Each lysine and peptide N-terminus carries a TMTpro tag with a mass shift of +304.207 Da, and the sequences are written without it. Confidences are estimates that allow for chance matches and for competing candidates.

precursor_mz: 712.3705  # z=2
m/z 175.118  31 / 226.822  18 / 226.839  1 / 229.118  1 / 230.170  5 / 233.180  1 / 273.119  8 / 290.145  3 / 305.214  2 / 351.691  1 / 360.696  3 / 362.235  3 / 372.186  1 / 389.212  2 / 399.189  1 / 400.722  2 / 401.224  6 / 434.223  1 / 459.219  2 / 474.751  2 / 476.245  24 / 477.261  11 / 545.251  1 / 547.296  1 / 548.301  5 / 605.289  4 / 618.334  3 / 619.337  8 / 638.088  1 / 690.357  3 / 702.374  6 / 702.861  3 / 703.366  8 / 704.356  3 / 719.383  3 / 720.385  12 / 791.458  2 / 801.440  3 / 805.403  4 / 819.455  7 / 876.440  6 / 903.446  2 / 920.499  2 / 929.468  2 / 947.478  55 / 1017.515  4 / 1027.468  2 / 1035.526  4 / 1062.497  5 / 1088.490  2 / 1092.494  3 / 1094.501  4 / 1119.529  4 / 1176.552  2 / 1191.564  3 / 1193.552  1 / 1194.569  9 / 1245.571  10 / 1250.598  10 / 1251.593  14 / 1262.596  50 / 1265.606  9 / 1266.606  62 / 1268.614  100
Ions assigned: y1 at 175.118 | y2-NH3 at 273.119 | y2 at 290.145 | cleaved tag at 305.214 | b1 at 362.235 | y3-NH3 at 372.186 | y3 at 389.212 | y4-NH3 at 459.219 | y4 at 476.245 | b2 at 477.261 | b3 at 548.301 | y5 at 605.289 | b4 at 619.337 | b5-H2O at 702.374 | precursor-H2O 2+ at 703.366 | y6 at 704.356 | b5 at 720.385 | a6 at 791.458 | b6-H2O at 801.440 | y7 at 805.403 | b6 at 819.455 | y8 at 876.440 | y9-H2O at 929.468 | y9 at 947.478 | b8-H2O at 1017.515 | b8 at 1035.526 | y10 at 1062.497
First choice: GDAATVESVDR 0.99
PTMs: only the fixed ones | Formula: C52[13C]7H99N15[15N]2O23 | Mass error: -0.8 ppm | Explained intensity: 39% | Backbone bonds with an ion: 10 of 10 | Neutral mass: 1422.726 Da

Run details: Protease for the digest: trypsin. The data come from Orbitrap Fusion Lumos.